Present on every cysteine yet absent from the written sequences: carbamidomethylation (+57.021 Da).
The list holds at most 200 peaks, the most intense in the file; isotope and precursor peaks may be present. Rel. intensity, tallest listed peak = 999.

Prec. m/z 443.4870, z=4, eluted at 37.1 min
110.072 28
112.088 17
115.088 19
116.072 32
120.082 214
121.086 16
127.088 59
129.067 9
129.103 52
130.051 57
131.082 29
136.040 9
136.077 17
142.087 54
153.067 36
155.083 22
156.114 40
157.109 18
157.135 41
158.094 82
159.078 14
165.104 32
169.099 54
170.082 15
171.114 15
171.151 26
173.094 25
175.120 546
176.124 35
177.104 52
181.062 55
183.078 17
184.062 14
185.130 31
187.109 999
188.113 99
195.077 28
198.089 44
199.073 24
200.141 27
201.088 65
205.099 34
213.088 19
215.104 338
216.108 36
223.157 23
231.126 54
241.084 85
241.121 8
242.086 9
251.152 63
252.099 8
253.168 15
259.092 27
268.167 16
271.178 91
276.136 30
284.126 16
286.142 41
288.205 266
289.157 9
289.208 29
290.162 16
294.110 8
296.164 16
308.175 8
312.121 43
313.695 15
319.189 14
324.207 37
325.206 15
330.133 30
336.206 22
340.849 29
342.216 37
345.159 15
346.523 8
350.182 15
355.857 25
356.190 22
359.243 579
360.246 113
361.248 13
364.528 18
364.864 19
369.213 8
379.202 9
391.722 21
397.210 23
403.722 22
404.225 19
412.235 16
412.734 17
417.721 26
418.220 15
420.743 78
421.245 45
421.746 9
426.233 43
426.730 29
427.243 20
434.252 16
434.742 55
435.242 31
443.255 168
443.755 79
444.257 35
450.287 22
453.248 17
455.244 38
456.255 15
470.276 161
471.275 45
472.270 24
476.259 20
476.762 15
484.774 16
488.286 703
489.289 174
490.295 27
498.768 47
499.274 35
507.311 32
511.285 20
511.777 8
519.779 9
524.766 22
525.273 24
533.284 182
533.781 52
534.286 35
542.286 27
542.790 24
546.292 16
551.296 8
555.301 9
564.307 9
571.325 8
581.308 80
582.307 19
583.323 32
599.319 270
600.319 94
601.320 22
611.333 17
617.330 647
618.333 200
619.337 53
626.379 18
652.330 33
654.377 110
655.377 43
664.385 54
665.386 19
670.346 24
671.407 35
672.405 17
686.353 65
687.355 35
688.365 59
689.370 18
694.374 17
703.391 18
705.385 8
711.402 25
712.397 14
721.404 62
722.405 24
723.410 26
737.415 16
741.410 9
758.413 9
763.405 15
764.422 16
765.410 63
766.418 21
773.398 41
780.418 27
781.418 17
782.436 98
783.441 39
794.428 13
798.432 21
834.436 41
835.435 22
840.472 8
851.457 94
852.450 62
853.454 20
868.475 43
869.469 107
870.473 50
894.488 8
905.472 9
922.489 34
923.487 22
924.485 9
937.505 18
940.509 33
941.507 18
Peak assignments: 110.072 (immonium H), 112.088 (immonium R-NH3), 120.082 (immonium F), 121.086 (immonium F M+1), 131.082 (int SA-CO), 157.109 (y1-H2O+), 157.135 (int AL-CO), 158.094 (y1-NH3+), 159.078 (int SA), 171.114 (int VA), 173.094 (int AE-CO), 175.120 (y1+), 176.124 (y1+ M+1), 177.104 (int GF-CO), 183.078 (int AE-H2O), 185.130 (int AL), 187.109 (a2+), 188.113 (a2+ M+1), 200.141 (int AK), 201.088 (int AE), 205.099 (int GF), 215.104 (b2+), 216.108 (b2+ M+1), 223.157 (int HL-CO), 241.084 (int EE-H2O), 242.086 (int EE-H2O M+1), 251.152 (int HL), 259.092 (int EE), 271.178 (y2-NH3+), 276.136 (int FQ), 286.142 (b3+), 288.205 (y2+), 289.208 (y2+ M+1), 290.162 (b8+++), 308.175 (int HLG), 312.121 (int AEE-H2O), 330.133 (int AEE), 342.216 (y3-NH3+), 359.243 (y3+), 360.246 (y3+ M+1), 361.248 (y3+ M+2), 379.202 (y7-H2O++), 397.210 (b4-NH3+), 434.742 (b8++), 435.242 (b8++ M+1), 450.287 (int AKHL), 455.244 (int HLGF), 470.276 (y4-H2O+), 471.275 (y4-H2O+ M+1), 488.286 (y4+), 489.289 (y4+ M+1), 490.295 (y4+ M+2), 498.768 (b9++), 499.274 (b9++ M+1), 533.284 (b5-H2O+), 534.286 (b5-H2O+ M+1), 542.286 (b10++), 542.790 (b10++ M+1), 551.296 (b5+), 599.319 (y5-H2O+), 600.319 (y5-H2O+ M+1), 601.320 (y5-H2O+ M+2), 617.330 (y5+), 618.333 (y5+ M+1), 619.337 (y5+ M+2), 664.385 (b6+), 665.386 (b6+ M+1), 688.365 (y6+), 689.370 (y6+ M+1), 703.391 (b7-H2O+), 721.404 (b7+), 722.405 (b7+ M+1), 868.475 (b8+)
Potential peptides:
1. DVAKHLGFQSAEEALR, 0.99
Molecular formula: C77H123N23O25
Monoisotopic mass: 1769.9060 Da
Share of listed intensity explained: 67%
Bond coverage: 13 of 15
Organism: Homo sapiens
Observed mass: 1769.919 Da

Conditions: Sample source (organism): Homo sapiens. Digestion protease: trypsin. The spectra were recorded with HCD fragmentation.